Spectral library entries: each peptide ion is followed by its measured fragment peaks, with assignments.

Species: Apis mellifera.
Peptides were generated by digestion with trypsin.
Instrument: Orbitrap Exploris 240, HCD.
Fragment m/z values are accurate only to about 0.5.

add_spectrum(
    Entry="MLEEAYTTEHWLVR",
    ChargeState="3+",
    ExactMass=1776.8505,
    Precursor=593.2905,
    peakList={
    136.11: (37, "imm. Y"),
    147.18: 10,
    159.14: (8, "imm. W"),
    169.23: 7,
    172.18: 40,
    173.22: 11,
    175.23: (23, "y1"),
    183.21: 7,
    185.23: 12,
    187.20: 15,
    195.15: 9,
    199.20: 8,
    200.21: 9,
    201.18: 15,
    207.16: 12,
    212.17: 8,
    213.18: 15,
    215.20: 24,
    217.22: (100, "a2"),
    218.15: 13,
    221.18: 19,
    228.21: (7, "b2-NH3"),
    229.16: 12,
    231.23: 17,
    233.21: 7,
    235.15: 12,
    241.17: 12,
    243.16: 16,
    245.19: (19, "b2"),
    247.22: 7,
    249.19: 15,
    259.18: 17,
    261.13: 10,
    262.21: 11,
    263.17: 8,
    267.18: 7,
    274.25: (8, "y2"),
    284.15: 9,
    312.22: 11,
    330.22: 15,
    357.20: (7, "b3-NH3"),
    372.19: 8,
    374.29: (8, "b3"),
    375.28: 9,
    387.32: (15, "y3"),
    447.19: 7,
    537.38: 13,
    538.39: 11,
    573.40: (25, "y4"),
    574.39: 8,
    575.24: 10,
    710.48: (27, "y5"),
    711.42: (9, "y5 13C"),
    828.47: 7,
    839.53: (13, "y6"),
    840.57: (7, "y6 13C"),
    940.58: (22, "y7"),
    941.60: (17, "y7 13C"),
    1041.66: (30, "y8"),
    1042.64: (16, "y8 13C"),
    1204.70: (16, "y9"),
    1205.70: 7,
    1275.74: (7, "y10"),
    1276.78: (7, "y10 13C")
}
)
Chance of being right: 99%

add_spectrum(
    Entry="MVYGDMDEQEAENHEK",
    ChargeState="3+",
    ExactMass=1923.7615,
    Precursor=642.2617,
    peakList={
    147.17: (37, "y1"),
    157.13: 9,
    158.13: 45,
    159.11: 10,
    169.13: 12,
    171.17: 12,
    175.17: 10,
    185.22: 19,
    186.18: 9,
    187.18: 14,
    195.16: 11,
    199.22: 13,
    203.22: (100, "a2"),
    204.17: 16,
    213.20: (8, "b2-H2O"),
    216.13: 12,
    217.23: 9,
    221.12: 9,
    226.24: 24,
    227.16: 13,
    230.18: 15,
    231.18: (20, "b2"),
    233.25: 17,
    234.22: 8,
    235.13: 13,
    240.11: 9,
    244.28: 78,
    245.15: 30,
    247.13: 10,
    258.11: 12,
    263.11: 9,
    267.16: 11,
    284.22: 9,
    285.16: 9,
    292.13: 10,
    311.21: 10,
    312.19: 9,
    314.20: 9,
    331.18: 13,
    336.20: 24,
    337.14: 10,
    340.25: 14,
    341.30: 9,
    357.23: 12,
    362.17: 14,
    370.15: 12,
    400.27: 10,
    413.31: (14, "y3"),
    425.31: 9,
    453.33: 11,
    510.28: (9, "y4-NH3"),
    527.36: (13, "y4"),
    530.25: 9,
    581.37: 8,
    582.24: 12,
    624.40: 9,
    625.38: 10,
    696.47: 15,
    697.49: 12,
    727.37: (10, "y6"),
    856.49: (11, "y7"),
    1023.53: 9,
    1040.57: 11,
    1113.53: (10, "y9")
}
)
Chance of being right: 99%